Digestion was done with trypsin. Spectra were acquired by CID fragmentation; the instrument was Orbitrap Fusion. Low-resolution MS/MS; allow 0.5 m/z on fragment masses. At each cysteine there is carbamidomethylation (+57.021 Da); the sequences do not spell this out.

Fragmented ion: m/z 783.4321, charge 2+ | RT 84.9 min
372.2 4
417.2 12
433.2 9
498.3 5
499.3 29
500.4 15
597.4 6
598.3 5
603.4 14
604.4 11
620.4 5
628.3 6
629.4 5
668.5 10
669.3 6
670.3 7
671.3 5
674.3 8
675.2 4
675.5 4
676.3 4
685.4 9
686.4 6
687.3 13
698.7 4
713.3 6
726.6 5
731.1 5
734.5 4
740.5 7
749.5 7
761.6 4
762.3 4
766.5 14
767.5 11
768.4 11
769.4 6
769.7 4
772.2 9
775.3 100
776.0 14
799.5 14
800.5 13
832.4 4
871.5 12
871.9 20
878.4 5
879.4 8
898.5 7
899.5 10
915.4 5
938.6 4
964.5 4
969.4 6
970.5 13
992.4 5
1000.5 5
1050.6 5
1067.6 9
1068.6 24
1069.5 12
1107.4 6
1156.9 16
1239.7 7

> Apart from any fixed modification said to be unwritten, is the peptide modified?
None.

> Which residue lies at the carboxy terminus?
Arginine (R).

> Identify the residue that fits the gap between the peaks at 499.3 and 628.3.
Measured gap 129.0 versus residue mass 129.0: a match to glutamate (E).

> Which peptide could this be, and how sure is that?
LGDVIVAVNGEPLGGR 0.99

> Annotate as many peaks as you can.
b5 (498.3); y5 (499.3); b6 (597.4); y6 (628.3); b7 (668.5); y7 (685.4); b8-H2O (749.5); precursor-NH3^2 (775.3); y8 (799.5); y9 (898.5); b10 (938.6); b11 (1067.6); y11 (1068.6); y11+i (1069.5)

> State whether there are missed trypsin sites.
It has none.

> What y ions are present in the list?
y5, y6, y7, y8, y9 and y11.

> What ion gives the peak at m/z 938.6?
For m/z 938.6, the assignment is b10: the first 10 residues (LGDVIVAVNG), charge 1+.

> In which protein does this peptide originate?
Septin-type G domain-containing protein (AB1Y20_023589, A0AB34JH60), residues 80 to 95.